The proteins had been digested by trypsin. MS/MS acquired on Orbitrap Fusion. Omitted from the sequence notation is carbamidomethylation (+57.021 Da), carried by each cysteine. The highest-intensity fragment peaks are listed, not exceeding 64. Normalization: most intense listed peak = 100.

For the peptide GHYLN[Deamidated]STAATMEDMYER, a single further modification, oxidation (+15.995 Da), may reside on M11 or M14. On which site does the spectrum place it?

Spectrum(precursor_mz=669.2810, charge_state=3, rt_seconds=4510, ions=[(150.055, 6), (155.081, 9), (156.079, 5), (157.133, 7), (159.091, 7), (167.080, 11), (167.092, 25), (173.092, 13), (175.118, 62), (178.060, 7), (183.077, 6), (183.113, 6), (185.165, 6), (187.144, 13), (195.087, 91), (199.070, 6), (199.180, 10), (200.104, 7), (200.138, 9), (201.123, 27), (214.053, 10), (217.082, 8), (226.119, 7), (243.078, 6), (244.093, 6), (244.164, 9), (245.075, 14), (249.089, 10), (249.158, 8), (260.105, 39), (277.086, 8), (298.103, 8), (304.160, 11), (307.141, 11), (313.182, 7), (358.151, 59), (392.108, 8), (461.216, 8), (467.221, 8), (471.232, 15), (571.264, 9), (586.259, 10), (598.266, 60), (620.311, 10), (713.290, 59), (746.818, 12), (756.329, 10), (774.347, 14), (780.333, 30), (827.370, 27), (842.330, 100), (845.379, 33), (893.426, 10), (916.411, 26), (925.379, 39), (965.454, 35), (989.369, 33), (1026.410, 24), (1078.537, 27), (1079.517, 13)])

On the basis of y(4) at 598.266, y(5) at 713.290 and y(6) at 842.330, the site that fits is M11, not M14. The modification lies on M11, hence GHYLN[Deamidated]STAATM[Oxidation]EDMYER.

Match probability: 98%
Ions assigned:
  155.081 internal TA-H2O
  167.092 a(2)
  173.092 internal TA
  175.118 y(1)
  195.087 b(2)
  217.082 internal ED-CO
  245.075 internal ED
  249.089 internal TM[Oxidation]
  277.086 internal M[Oxidation]E
  304.160 y(2)
  358.151 b(3)
  392.108 internal M[Oxidation]ED
  467.221 y(3)
  471.232 b(4)
  586.259 b(5)
  598.266 y(4)
  713.290 y(5)
  756.329 b(7)-H2O
  774.347 b(7)
  827.370 b(8)-H2O
  842.330 y(6)
  845.379 b(8)
  916.411 b(9)
  989.369 y(7)
  1026.410 y(8)-CH4SO